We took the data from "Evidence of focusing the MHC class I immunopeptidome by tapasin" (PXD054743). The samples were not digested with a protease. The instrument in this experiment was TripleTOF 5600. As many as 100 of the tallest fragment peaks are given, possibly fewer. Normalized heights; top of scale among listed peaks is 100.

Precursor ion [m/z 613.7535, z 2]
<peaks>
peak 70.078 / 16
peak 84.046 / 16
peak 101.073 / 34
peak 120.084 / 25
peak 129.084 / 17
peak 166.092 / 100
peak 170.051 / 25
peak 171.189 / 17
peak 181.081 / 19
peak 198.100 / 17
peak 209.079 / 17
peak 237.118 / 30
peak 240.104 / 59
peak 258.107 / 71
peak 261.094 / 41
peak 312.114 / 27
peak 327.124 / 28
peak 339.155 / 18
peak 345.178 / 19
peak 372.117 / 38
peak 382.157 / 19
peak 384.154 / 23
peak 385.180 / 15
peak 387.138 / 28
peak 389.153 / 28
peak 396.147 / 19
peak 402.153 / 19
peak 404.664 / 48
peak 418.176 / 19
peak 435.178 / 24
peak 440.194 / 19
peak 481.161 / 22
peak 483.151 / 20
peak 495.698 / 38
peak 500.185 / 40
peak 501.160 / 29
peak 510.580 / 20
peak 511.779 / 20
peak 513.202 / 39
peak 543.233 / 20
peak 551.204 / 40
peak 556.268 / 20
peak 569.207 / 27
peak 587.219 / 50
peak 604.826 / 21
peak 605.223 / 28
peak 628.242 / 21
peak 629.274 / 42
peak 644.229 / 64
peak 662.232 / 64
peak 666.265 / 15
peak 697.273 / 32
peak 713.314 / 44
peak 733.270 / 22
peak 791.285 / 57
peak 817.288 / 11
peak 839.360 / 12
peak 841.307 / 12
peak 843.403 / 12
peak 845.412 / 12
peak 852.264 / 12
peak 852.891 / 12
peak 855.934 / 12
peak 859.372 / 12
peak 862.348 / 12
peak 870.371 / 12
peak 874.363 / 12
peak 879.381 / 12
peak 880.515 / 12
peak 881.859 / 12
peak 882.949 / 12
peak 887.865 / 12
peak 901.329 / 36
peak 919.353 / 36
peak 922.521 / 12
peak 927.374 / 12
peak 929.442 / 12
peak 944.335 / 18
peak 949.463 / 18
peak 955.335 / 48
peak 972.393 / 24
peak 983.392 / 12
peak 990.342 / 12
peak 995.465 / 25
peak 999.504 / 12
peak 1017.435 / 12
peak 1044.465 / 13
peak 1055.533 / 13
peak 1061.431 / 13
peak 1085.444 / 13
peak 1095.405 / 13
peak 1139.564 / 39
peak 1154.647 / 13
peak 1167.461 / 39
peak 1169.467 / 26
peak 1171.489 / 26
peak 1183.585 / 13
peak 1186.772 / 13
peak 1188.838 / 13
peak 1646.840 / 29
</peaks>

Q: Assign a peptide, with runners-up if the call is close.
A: QEMESGEQAAF (0.99)

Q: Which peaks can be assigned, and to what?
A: 258.107 -> b2, 662.232 -> b6, 644.229 -> b6-H2O, 791.285 -> b7, 587.219 -> b5-H2O, 500.185 -> b4-H2O, 372.117 -> b3-NH3, 919.353 -> b8, 901.329 -> b8-H2O, 501.160 -> b4-NH3, 389.153 -> b3, 605.223 -> b5, 1061.431 -> b10